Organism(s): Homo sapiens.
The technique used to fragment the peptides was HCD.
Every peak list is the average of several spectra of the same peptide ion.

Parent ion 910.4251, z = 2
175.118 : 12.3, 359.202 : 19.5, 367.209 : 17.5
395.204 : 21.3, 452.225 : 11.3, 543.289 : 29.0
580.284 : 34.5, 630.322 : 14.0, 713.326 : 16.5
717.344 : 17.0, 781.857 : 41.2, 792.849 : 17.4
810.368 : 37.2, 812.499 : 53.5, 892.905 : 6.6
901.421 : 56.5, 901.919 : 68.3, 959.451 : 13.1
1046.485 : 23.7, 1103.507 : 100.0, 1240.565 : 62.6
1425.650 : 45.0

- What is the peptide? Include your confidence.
  #1 SLGHGQHGSGSGQSPSPSR: confident

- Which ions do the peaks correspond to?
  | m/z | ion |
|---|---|
| 175.118 | y_1 |
| 359.202 | y_3 |
| 543.289 | y_5 |
| 630.322 | y_6 |
| 959.451 | y_10 |
| 1046.485 | y_11 |
| 1103.507 | y_12 |
| 1240.565 | y_13 |
| 1425.650 | y_15 |
| 713.326 | y_15^2+ |
| 781.857 | y_16^2+ |
| 810.368 | y_17^2+ |
| 395.204 | b_4 |
| 452.225 | b_5 |
| 580.284 | b_6 |
| 717.344 | b_7 |
| 367.209 | a_4 |
| 901.421 | parent-H2O^2+ |
| 901.919 | parent-NH3^2+ |

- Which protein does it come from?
  Hornerin (HRNR, Q86YZ3), residues 993 to 1011.